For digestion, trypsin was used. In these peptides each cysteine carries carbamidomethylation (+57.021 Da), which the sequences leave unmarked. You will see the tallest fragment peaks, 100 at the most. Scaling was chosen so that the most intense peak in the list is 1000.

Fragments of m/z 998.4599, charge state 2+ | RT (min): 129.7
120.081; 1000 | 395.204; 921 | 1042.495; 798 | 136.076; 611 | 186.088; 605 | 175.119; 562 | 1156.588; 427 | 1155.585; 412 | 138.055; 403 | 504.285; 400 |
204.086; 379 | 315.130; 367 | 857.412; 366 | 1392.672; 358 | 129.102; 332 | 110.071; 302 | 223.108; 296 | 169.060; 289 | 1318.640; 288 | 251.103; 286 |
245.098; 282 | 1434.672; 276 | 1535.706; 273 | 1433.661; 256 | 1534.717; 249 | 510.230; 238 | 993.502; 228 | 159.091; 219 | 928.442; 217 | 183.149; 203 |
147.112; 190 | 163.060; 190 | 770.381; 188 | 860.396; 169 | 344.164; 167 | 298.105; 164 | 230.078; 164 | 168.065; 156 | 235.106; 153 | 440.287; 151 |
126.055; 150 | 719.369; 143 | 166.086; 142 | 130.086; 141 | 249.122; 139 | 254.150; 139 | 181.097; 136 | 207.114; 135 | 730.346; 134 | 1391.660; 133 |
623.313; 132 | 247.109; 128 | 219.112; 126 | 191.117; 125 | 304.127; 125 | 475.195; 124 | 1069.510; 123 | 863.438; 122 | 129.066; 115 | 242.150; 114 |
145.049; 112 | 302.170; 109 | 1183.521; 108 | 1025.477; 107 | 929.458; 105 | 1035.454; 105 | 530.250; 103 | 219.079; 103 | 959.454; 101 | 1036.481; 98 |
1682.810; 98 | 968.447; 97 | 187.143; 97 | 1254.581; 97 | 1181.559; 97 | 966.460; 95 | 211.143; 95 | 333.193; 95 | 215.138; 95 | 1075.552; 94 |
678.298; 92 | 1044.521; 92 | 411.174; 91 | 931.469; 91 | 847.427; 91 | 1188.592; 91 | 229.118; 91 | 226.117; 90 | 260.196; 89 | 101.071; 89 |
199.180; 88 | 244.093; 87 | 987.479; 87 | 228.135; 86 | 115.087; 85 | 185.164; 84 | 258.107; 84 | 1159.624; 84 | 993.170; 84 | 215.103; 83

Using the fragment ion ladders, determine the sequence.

A neutral mass of 1994.905 Da follows from the precursor at m/z 998.4599 with charge 2+.

y series, C-terminal end first, starting from the mass of water plus a proton (19.018):
y1 175.119: +156.101 = R
y3 395.204: +220.085 = a gap consistent with G + Y
y4 510.230: +115.026 = D
y5 623.313: +113.083 = L/I
y6 770.381: +147.068 = F
y7 857.412: +87.031 = S
y8 928.442: +71.030 = A
y9 1042.495: +114.053 = N
y10 1155.585: +113.090 = L/I
y11 1318.640: +163.055 = Y
y12 1433.661: +115.021 = D
y13 1534.717: +101.056 = T
Step from the last y ion to MH+: 461.20 = a gap that this step does not resolve

b-ion ladder, read starting at the N-terminus, from a single proton (1.007):
b2 186.088: +185.081 = a gap consistent with A + N, or G + Q
b3 315.130: +129.042 = E

b 315.130 plus y 1534.717 differs from the neutral mass plus two protons by 147.07 = F

From these steps alone: <gap 185.081>EFTDYLNASFLD<gap 220.085>R. I and L are not distinguished.

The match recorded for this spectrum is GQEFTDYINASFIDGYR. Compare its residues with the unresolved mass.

GQ accounts for the 185.081 gap (calc. 185.080).
GY accounts for the 220.085 gap (calc. 220.085).
Peptide mass: 1994.901 Da (calculated).

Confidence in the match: 99%
Peak identities:
101.071  Imm-Q
120.081  Imm-F
136.076  Imm-Y
169.060  b2-NH3
175.119  y1
186.088  b2
298.105  b3-NH3
315.130  b3
395.204  y3
510.230  y4
623.313  y5
770.381  y6
857.412  y7
928.442  y8
1025.477  y9-NH3
1042.495  y9
1155.585  y10
1156.588  y10 isotope
1318.640  y11
1433.661  y12
1434.672  y12 isotope
1534.717  y13